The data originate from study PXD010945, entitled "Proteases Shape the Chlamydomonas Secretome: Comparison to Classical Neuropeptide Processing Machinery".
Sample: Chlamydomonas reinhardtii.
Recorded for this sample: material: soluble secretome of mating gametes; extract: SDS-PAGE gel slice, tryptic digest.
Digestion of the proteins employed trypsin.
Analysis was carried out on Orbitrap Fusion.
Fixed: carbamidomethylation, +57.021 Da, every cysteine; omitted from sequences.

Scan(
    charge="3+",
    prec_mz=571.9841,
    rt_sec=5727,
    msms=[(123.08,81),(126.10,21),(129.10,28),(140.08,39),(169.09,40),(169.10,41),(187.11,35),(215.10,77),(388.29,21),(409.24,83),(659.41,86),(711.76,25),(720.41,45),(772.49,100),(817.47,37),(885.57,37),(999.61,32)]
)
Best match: VDSEGNINIIEAAIKK (very likely)
Modified residues: none
Monoisotopic mass: 1712.9309 Da
Error: -0.2 ppm
Bonds covered: 6 of 15
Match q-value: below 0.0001
From protein: NAD(P)-binding domain-containing protein (CHLRE_06g300700v5, A0A2K3DR14)
Protein positions: 132-147
Neutral mass: 1712.930 Da
Order not shown by the fragments: V1-D2, S3-I7, E11-A13, I14-K16
What each peak is: y3 at 388.29, y6 at 659.41, y7 at 772.49, y8 at 885.57, y9 at 999.61, b2 at 215.10, y1-H2O at 129.10, a2 at 187.11